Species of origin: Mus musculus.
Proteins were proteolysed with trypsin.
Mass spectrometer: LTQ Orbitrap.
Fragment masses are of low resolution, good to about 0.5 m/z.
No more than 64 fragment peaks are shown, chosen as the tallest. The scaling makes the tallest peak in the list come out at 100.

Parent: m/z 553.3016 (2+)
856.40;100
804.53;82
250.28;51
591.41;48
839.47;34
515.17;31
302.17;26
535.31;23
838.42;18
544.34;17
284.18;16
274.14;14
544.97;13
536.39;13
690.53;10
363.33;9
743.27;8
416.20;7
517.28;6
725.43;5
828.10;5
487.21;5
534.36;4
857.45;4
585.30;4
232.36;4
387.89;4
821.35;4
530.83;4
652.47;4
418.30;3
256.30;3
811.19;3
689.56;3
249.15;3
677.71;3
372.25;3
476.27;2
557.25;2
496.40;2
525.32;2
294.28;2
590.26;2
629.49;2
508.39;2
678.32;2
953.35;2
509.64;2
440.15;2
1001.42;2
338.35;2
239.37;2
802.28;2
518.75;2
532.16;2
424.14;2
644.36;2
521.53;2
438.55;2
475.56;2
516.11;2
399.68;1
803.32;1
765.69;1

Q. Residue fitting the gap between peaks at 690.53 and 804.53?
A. Spacing 114.00 -> asparagine (N), residue mass 114.04.

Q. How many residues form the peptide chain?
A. Residue count: 9.

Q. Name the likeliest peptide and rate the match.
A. DWNVDLIPK(+6)
Certainty: 99%
Other possibilities: none in contention

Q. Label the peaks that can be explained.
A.
b7 856.40
y7 804.53
y2 250.28
y5 591.41
b7-NH3 839.47
b4 515.17
b2 302.17
b7-H2O 838.42
prec-H2O++ 544.34
b2-H2O 284.18
a2 274.14
y6 690.53
y3 363.33
b6 743.27
b3 416.20
b6-H2O 725.43
b7 isotope 857.45
b4 isotope 516.11

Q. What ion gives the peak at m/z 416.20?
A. The peak at m/z 416.20 comes from b3, that is, the first 3 residues (DWN), charge 1+.

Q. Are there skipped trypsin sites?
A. None present.

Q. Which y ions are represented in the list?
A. y2, y3, y5, y6 and y7.